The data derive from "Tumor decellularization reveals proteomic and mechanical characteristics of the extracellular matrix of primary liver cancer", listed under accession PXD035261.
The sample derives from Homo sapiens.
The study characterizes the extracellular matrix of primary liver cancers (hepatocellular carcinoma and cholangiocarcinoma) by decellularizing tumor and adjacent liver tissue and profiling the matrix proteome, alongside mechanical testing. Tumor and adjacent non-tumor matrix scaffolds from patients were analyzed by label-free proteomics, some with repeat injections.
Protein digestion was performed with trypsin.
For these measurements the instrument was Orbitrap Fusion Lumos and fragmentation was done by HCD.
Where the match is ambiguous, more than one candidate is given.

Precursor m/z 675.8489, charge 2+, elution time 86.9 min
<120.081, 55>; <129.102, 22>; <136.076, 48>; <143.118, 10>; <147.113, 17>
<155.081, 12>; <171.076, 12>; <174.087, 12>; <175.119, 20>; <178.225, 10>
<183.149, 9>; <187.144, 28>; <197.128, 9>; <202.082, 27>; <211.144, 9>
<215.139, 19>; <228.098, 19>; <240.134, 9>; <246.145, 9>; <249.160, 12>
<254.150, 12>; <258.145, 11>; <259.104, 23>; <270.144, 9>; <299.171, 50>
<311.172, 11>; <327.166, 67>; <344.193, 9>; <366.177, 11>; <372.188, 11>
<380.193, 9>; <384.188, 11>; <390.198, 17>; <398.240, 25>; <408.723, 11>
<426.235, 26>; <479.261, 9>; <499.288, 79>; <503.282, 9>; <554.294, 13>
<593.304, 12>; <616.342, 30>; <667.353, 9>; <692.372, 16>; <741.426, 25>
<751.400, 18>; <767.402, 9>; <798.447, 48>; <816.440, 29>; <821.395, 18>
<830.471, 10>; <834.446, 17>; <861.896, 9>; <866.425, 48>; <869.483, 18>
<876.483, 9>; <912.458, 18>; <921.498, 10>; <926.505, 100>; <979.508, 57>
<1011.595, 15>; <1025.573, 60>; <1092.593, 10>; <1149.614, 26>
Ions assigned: y1 +K 147.113, y4 +GEG 390.198, y5 +I 503.282, y7 +TF 751.400, y8 +D 866.425, y9 +L 979.508, y10 +L 1092.593, y11 +G 1149.614, b2 +NS 202.082, b3 +G 259.104, b4 +L 372.188, y1-H2O 129.102, a2 174.087, a4 344.193, SGL-H2O internal 240.134, SGL internal 258.145, F immonium 120.081
Sequence: NSGLLDTFIGEGK [confident]
Calculated monoisotopic mass: 1349.6827 Da
Protein: UTP--glucose-1-phosphate uridylyltransferase (UGP2, Q16851)
Observed mass: 1349.683 Da
Order not shown by the fragments: N1-S2, T7-F8, G10-G12